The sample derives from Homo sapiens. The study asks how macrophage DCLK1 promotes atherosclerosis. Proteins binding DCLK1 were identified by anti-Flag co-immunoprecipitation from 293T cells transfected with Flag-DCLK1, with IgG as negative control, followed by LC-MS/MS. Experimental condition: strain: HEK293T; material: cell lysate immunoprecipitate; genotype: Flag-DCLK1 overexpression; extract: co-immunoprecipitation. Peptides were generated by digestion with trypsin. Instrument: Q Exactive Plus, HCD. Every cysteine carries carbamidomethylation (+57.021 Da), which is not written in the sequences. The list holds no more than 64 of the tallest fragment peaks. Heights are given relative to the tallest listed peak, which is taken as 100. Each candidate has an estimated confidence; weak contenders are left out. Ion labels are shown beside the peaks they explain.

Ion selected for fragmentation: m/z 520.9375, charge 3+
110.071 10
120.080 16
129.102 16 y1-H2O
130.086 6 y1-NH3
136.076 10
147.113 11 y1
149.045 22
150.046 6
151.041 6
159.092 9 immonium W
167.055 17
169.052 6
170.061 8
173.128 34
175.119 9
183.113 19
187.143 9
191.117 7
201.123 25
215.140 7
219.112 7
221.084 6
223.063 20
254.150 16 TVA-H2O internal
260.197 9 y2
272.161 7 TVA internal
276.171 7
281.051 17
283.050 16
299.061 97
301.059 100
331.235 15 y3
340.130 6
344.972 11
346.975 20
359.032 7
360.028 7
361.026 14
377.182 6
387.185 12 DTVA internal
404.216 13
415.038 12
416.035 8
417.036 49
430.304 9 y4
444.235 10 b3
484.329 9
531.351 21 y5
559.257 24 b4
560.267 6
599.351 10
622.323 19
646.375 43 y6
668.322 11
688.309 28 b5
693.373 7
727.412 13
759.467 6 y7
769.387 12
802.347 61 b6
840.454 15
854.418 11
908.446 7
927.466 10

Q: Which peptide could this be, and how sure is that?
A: RWTDENIDTVALK - almost certain, 99%

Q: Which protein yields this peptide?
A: Cytoplasmic dynein 1 heavy chain 1 (DYNC1H1, Q14204), residues 2844 to 2856.